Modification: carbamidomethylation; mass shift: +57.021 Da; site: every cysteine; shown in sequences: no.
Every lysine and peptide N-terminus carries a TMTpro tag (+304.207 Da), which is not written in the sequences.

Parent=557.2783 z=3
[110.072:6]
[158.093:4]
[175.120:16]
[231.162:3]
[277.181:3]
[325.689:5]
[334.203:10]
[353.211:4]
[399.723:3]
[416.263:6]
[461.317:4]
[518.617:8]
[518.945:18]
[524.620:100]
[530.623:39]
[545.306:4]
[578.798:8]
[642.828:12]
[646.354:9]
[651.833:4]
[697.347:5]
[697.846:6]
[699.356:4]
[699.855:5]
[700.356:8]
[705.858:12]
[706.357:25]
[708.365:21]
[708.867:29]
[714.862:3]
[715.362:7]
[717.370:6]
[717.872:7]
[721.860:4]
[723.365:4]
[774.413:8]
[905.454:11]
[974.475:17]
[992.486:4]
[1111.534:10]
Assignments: 110.072 imm(H), 158.093 y1-17, 175.120 y1, 231.162 b1^2+, 334.203 b3-98^2+, 399.723 b4-98^2+, 416.263 y3, 461.317 b1, 524.620 prec-98^3+, 545.306 y4, 578.798 b7-98^2+, 642.828 b8-98^2+, 646.354 y5, 774.413 y6, 905.454 y7, 974.475 y8-98, 1111.534 y9-98
Peptide call: RHS[Phospho]MQTEQIR - 99%
Formula: C59[13C]7H114N21[15N]2O23PS
Monoisotopic mass: 1668.8092 Da
Precursor error: +2.3 ppm
Bond coverage: 7 of 9
Measured neutral mass: 1668.813 Da
Residues whose order the peaks leave open: H2-S3, Q8-I9

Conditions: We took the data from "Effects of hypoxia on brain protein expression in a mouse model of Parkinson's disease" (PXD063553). Species sampled: Mus musculus. Recorded for this sample: strain: C57BL/6J; material: substantia nigra; extract: phosphopeptide enrichment (Fe-NTA); method: TMTpro multiplex, Orbitrap LC-MS/MS; mixed conditions: alpha-synuclein monomer or preformed fibril injection, normoxia (21% oxygen) or hypoxia (11% oxygen). The proteins underwent trypsin digestion. Fragmentation: HCD.